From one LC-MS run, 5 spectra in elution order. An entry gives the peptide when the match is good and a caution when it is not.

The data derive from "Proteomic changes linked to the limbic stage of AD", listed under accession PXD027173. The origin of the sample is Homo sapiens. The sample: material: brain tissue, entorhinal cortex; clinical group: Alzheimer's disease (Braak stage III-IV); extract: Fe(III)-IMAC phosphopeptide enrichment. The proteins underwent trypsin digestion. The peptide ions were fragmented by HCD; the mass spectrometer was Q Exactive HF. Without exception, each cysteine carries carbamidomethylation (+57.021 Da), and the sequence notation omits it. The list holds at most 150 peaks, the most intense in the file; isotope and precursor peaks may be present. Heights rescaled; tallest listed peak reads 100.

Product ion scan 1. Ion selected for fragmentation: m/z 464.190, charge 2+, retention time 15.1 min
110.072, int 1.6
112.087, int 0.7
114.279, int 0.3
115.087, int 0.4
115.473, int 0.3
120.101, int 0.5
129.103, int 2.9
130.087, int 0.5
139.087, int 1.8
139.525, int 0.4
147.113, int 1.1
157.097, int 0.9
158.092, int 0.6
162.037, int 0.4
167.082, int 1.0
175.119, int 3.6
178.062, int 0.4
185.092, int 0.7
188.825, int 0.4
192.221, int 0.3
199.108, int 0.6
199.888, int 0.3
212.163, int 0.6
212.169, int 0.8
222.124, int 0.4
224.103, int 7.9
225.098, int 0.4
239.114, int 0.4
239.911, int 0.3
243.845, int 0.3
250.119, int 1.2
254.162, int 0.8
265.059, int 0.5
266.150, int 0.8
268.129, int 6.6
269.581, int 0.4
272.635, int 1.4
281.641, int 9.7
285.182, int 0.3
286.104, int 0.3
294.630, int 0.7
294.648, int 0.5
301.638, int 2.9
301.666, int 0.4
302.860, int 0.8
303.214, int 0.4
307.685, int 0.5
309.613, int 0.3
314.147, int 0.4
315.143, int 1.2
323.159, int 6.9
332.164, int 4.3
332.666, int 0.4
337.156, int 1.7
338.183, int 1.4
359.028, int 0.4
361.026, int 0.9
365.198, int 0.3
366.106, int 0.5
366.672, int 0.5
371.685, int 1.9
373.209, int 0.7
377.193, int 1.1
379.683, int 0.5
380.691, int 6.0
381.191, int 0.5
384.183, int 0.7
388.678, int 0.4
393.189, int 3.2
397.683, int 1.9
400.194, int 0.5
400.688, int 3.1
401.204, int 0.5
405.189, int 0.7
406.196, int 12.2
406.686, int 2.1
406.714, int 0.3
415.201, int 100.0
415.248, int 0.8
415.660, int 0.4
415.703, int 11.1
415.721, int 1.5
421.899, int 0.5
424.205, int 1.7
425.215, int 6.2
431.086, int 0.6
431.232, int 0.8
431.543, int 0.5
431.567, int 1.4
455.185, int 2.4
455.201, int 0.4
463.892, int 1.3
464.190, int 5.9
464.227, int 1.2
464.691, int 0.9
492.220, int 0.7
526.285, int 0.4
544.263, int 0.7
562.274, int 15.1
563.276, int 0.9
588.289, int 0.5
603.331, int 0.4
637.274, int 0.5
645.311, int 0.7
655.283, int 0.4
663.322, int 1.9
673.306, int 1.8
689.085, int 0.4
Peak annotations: y1 +R = 175.119, y2 +Y = 338.183, y3 +S = 425.215, y4 +H = 562.274, y4++ = 281.641, y5 +T = 663.322, y5++ = 332.164, y6++ +P = 380.691, b2 +S(ph)P = 265.059, b3 +T = 366.106, y1-NH3 = 158.092, y4-H2O = 544.263, y4-H2O++ = 272.635, y5-H2O = 645.311, y5-H2O++ = 323.159, y6-H2O++ = 371.685, b2-H3PO4 = 167.082, b3-H3PO4 = 268.129, b4-H3PO4 = 405.189, b5-H3PO4 = 492.220, b6-H3PO4 = 655.283, parent-H3PO4++ = 415.201, parent-H2O++ = 455.185, parent++ = 464.190, internal PT = 199.108, internal HS = 225.098, internal TH = 239.114, H immonium = 110.072, R-NH3 immonium = 112.087, y5++ M+1 = 332.666, y6++ M+1 = 381.191, parent-H3PO4++ M+1 = 415.703, parent++ M+1 = 464.691, y4 M+1 = 563.276
Match: S(ph)PTHSYR
Estimated probability: 0.99

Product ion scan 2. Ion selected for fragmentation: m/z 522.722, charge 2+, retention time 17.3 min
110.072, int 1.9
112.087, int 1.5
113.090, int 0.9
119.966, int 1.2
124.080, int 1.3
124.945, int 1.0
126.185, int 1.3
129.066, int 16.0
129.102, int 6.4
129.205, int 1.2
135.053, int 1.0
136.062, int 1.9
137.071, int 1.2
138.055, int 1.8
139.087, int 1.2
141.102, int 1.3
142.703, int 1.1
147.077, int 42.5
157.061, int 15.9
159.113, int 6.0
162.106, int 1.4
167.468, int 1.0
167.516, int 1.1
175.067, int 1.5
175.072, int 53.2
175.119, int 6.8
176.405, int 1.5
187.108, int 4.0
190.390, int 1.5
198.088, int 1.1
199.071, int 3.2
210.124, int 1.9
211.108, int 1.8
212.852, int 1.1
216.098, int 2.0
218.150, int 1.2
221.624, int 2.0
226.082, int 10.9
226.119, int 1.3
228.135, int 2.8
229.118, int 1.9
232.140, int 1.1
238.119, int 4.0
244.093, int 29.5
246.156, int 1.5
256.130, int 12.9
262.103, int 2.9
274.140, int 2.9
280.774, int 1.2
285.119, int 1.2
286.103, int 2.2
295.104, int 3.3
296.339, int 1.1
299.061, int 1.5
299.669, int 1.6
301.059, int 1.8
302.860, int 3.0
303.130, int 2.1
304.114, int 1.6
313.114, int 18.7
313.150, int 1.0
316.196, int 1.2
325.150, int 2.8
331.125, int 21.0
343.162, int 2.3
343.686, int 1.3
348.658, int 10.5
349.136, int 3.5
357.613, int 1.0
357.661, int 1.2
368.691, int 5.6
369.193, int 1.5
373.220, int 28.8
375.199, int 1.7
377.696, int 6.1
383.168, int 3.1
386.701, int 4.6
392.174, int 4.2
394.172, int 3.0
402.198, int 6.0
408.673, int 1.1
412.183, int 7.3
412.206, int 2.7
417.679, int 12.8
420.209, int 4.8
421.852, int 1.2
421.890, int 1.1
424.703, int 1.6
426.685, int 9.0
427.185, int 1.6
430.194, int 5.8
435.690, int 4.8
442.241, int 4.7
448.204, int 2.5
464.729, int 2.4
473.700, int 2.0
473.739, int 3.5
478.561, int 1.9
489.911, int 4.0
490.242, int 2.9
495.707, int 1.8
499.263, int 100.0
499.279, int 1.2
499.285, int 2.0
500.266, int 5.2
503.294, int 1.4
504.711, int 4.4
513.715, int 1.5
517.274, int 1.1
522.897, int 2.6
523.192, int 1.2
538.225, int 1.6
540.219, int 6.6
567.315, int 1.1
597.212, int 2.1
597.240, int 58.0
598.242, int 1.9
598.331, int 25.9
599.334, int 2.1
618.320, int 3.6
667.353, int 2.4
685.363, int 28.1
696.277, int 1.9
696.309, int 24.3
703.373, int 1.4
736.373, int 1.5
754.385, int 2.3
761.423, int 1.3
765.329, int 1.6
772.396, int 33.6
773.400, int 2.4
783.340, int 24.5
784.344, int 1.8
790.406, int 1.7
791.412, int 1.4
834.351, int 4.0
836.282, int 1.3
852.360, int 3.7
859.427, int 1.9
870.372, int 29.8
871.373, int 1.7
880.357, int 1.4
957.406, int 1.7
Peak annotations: y1 +R = 175.119, y3 +PT = 373.220, y4 +S(ph) = 540.219, y5 +G = 597.240, y6 +V = 696.309, y6++ = 348.658, y7 +S = 783.340, y7++ = 392.174, y8 +S = 870.372, y8++ = 435.690, y9 +S = 957.406, b2 +SS = 175.072, b3 +S = 262.103, b4 +S = 349.136, b5 +V = 448.204, y4-H3PO4 = 442.241, y5-H3PO4 = 499.263, y6-H3PO4 = 598.331, y6-H3PO4++ = 299.669, y7-H3PO4 = 685.363, y7-H2O = 765.329, y7-H2O++ = 383.168, y8-H3PO4 = 772.396, y8-H2O = 852.360, y8-H3PO4++ = 386.701, y8-H2O++ = 426.685, y9-H3PO4 = 859.427, b2-H2O = 157.061, b3-H2O = 244.093, b4-H2O = 331.125, b5-H2O = 430.194, a2 = 147.077, a5 = 420.209, parent-H2O++ = 513.715, internal SV-CO = 159.113, internal SV = 187.108, internal SSV-H2O = 256.130, internal SSV = 274.140, R-NH3 immonium = 112.087, y8-H2O++ M+1 = 427.185, y5-H3PO4 M+1 = 500.266, y5 M+1 = 598.242, y6-H3PO4 M+1 = 599.334, y8-H3PO4 M+1 = 773.400, y7 M+1 = 784.344, y8 M+1 = 871.373
Match: SSSSVGS(ph)PTR
Estimated probability: 0.99

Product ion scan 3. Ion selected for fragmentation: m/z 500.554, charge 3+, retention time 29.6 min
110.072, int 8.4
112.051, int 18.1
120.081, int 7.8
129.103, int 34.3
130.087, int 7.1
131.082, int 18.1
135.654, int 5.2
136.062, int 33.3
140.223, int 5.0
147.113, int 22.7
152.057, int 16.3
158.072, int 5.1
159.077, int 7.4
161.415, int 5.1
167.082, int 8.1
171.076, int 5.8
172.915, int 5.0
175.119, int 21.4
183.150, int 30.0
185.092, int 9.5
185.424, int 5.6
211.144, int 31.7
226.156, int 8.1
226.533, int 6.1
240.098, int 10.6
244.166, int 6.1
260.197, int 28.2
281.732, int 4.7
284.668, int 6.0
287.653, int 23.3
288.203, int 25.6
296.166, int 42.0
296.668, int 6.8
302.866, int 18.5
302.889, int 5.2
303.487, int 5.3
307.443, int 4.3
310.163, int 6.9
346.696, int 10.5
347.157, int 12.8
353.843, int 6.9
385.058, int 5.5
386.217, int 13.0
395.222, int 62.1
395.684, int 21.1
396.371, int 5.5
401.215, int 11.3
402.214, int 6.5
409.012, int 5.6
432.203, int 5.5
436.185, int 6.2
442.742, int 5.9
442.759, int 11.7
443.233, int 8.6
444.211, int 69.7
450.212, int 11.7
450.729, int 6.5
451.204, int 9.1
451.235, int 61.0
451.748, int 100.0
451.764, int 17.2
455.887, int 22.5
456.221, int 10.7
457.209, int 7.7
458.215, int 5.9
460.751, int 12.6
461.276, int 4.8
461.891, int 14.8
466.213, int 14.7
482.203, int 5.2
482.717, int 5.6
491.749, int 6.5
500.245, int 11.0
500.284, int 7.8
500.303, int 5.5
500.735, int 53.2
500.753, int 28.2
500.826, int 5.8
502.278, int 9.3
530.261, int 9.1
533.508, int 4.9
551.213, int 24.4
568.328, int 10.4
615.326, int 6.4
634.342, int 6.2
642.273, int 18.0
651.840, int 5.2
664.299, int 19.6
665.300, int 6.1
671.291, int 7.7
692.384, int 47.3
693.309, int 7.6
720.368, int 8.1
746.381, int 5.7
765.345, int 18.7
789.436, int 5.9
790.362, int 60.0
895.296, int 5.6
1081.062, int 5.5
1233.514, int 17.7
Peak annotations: y1 +K = 147.113, y3 +CE = 436.185, y4 +D = 551.213, y5 +L = 664.299, y6 +T = 765.345, y1-H2O = 129.103, y1-NH3 = 130.087, b9-H2O++ = 466.213, y5 M+1 = 665.300
Match: KSAPSS(ph)PTLDCEK
Estimated probability: 0.75
Could also be: KS(ph)APSSPTLDCEK 0.05; something else 0.20

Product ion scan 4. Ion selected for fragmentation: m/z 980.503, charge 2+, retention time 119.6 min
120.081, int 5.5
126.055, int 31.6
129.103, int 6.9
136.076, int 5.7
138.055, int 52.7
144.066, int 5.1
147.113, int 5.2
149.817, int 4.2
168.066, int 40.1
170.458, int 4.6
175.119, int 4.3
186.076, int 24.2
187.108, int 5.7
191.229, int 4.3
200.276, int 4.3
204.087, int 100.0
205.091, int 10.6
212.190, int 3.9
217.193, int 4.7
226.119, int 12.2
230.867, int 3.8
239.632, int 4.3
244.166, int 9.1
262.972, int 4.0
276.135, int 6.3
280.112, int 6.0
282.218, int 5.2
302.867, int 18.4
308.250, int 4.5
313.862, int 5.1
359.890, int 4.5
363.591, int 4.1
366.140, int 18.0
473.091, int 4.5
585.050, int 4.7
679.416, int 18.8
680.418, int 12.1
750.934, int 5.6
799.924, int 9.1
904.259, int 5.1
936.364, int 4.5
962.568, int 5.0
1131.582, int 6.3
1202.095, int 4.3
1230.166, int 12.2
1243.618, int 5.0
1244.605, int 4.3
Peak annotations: y1 +K = 147.113, y2 +P = 244.166, y6 = 679.416, y10 = 1131.582, b2 +FQ = 276.135, y1-H2O = 129.103, y9-H3PO4 = 962.568, F immonium = 120.081, y6 M+1 = 680.418
Match: FQSPQIQATIS(ph)PPLQPK
Estimated probability: 0.80
Could also be: FQSPQIQAT(ph)ISPPLQPK 0.10

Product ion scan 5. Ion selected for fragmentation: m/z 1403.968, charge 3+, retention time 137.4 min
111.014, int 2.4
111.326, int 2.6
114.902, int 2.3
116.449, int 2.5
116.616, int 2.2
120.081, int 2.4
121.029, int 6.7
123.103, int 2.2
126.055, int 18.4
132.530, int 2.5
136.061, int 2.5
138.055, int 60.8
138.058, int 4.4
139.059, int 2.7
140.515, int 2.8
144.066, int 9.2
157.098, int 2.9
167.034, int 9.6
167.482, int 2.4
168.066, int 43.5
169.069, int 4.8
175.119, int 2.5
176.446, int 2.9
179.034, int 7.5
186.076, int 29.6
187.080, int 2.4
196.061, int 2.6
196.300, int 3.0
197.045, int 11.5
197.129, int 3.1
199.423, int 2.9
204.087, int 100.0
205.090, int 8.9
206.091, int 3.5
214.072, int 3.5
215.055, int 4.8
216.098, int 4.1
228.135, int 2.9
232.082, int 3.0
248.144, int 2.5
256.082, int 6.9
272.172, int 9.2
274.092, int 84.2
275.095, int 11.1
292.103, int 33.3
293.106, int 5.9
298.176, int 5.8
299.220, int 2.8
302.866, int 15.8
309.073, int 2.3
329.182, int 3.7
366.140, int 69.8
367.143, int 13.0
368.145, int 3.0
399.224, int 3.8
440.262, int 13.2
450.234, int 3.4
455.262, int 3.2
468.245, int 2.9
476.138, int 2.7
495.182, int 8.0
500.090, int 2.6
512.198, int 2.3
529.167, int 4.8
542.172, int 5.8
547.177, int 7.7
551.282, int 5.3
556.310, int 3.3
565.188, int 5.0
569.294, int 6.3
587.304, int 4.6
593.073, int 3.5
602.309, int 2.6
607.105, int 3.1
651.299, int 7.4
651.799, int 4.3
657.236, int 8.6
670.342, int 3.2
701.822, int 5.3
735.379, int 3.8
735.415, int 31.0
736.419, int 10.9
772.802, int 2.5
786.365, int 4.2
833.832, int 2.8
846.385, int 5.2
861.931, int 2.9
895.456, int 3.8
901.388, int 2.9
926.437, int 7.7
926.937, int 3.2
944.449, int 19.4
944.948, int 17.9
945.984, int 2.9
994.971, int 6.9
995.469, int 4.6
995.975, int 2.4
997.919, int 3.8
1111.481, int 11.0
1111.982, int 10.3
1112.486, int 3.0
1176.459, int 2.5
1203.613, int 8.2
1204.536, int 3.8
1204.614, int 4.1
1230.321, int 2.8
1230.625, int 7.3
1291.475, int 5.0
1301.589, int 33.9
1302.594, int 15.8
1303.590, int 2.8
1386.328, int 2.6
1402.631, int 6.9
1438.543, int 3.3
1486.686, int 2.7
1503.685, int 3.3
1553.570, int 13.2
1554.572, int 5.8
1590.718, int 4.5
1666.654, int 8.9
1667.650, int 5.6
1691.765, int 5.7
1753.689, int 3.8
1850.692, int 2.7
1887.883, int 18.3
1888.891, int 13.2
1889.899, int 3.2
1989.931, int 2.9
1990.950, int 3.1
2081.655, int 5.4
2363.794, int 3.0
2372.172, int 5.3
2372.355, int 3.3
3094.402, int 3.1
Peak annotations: y1 +R = 175.119, y2 +P = 272.172, y4 +PA = 440.262, y7 +PPT = 735.415, y11 = 1204.536, y12 +P = 1301.589, y12++ = 651.299, y13++ +T = 701.822, y14 +T = 1503.685, y15 +S = 1590.718, y16 +T = 1691.765, y16++ = 846.385, y18 +PV = 1887.883, y18++ = 944.449, y19++ +T = 994.971, b2 +VG = 157.098, b5 +VAQ = 455.262, b8 +DTD = 786.365, b9 +D = 901.388, b11 +CD = 1176.459, b12 +D = 1291.475, b13 +F = 1438.543, b14 +D = 1553.570, b15 +I = 1666.654, b16 +S = 1753.689, y12-H3PO4 = 1203.613, y12-H3PO4++ = 602.309, y18-H3PO4++ = 895.456, y19-H3PO4++ = 945.984, internal GVA = 228.135, internal TPV = 298.176, internal ISQ = 329.182, internal TPVT = 399.224, internal PVTSTT = 587.304, F immonium = 120.081, y12++ M+1 = 651.799, y7 M+1 = 736.419, y18++ M+1 = 944.948, y19++ M+1 = 995.469, y19++ M+2 = 995.975, y12-H3PO4 M+1 = 1204.614, y12 M+1 = 1302.594, y12 M+2 = 1303.590, b14 M+1 = 1554.572, b15 M+1 = 1667.650, y18 M+1 = 1888.891, y18 M+2 = 1889.899
Match: VGVAQDTDDCDDFDISQLNLTPVTSTTPSTNS(ph)PPTPAPR
Estimated probability: 0.90